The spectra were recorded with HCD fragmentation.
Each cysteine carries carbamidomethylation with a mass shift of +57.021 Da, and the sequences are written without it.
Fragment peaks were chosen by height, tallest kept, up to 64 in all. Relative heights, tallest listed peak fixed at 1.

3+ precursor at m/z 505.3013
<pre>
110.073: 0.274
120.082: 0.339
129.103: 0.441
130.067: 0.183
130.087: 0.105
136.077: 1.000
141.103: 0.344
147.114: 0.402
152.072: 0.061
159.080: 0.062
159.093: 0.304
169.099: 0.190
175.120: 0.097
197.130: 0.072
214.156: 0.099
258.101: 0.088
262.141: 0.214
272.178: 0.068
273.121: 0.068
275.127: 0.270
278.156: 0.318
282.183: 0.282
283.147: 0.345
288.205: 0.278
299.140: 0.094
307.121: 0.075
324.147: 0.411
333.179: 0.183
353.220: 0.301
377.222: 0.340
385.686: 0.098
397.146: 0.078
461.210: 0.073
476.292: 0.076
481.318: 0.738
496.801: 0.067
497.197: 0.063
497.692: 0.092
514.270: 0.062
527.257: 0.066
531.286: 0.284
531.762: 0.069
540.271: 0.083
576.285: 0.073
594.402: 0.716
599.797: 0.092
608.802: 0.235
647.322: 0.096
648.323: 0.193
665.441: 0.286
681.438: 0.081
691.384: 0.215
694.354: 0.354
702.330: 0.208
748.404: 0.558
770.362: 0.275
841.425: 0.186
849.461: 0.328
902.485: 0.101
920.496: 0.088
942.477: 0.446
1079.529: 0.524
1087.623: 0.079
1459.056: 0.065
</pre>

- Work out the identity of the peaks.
  y1-H2O = 129.103, y1-NH3 = 130.087, y1 = 147.114, b4-NH3++ = 197.130, internal TGN = 273.121, y2 = 278.156, internal LAP = 282.183, internal LAPA = 353.220, y3 = 377.222, y4 = 476.292, b5 = 481.318, b6 = 594.402, b7 = 665.441, y6 = 691.384, y7 = 748.404, y8 = 849.461, y9-H2O = 902.485, y9 = 920.496

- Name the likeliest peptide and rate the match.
  - KLAPALATGNTVVMK (0.99)

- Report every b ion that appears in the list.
  b5, b6 and b7.

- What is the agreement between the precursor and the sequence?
  The deviation from the calculated m/z of 505.2972 is +8.1 ppm.